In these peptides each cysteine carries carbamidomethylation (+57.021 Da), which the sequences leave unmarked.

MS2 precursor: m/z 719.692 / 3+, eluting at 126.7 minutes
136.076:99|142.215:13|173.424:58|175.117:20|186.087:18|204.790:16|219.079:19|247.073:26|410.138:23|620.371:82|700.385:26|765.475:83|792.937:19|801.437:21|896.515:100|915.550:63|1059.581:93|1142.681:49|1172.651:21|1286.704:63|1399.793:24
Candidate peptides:
1) MDYYNALNLYMHQVLIR (very strong, 99%)
Molecular formula: C98H149N25O26S2; Intensity explained: 68%; Bond coverage: 10 of 16; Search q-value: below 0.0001; Taxon: Homo sapiens
Assignments:
* 175.12 = y1
* 765.48 = y6
* 896.52 = y7
* 1059.58 = y8
* 1172.65 = y9
* 1286.70 = y10
* 1399.79 = y11
* 700.39 = y11^2+
* 792.94 = y13^2+
* 247.07 = b2
* 410.14 = b3
* 219.08 = a2
* 186.09 = internal NA
* 136.08 = Imm-Y

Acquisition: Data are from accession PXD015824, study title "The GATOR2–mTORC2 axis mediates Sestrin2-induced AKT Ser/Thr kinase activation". Species of origin: Homo sapiens. Peptides were produced with trypsin as the protease. Precursors were fragmented using HCD; instrument: Orbitrap Fusion.